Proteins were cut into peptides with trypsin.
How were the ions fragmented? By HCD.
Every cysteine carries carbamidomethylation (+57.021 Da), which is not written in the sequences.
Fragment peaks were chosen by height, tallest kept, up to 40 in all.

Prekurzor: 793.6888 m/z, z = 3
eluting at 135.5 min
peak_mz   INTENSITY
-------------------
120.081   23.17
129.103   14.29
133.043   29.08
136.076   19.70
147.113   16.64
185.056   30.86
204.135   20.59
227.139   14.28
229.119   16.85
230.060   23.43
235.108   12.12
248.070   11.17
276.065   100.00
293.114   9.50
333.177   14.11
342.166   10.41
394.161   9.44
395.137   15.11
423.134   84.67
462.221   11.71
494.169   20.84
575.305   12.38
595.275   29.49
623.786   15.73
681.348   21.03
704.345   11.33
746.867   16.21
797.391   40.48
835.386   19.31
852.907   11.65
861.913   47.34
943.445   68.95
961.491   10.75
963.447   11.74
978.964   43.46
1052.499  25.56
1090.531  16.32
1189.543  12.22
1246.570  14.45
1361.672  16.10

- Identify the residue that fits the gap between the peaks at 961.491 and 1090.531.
  A gap of 129.040 fits glutamate (E), residue mass 129.043.

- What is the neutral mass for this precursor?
  The calculation (m/z − 1.00728) × 3 returns 2378.045 Da.

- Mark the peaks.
  147.113 is y1 +K; 961.491 is y8; 1090.531 is y9 +E; 681.348 is y12^2 +GTI; 746.867 is y13^2 +M; 797.391 is y14^2 +T; 861.913 is y15^2 +E; 943.445 is y16^2 +Y; 978.964 is y17^2 +A; 1052.499 is y18^2 +F; 276.065 is b2 +CD; 423.134 is b3 +F; 494.169 is b4 +A; 129.103 is y1-H2O; 852.907 is y15-H2O^2; 133.043 is a1; 248.070 is a2; 395.137 is a3; 229.119 is int EV; 235.108 is int AY; 293.114 is int YE; 394.161 is int YET; 120.081 is Imm-F; 136.076 is Imm-Y

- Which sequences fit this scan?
  CDFAYETMGTIEVQRGNMEK (prob. 99%)

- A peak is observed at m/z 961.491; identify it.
  The peak at m/z 961.491 is assigned to y8, which represents the last 8 residues (VQRGNMEK), charge 1+.

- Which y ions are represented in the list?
  y1, y8, y9, y12, y13, y14, y15, y16, y17 and y18.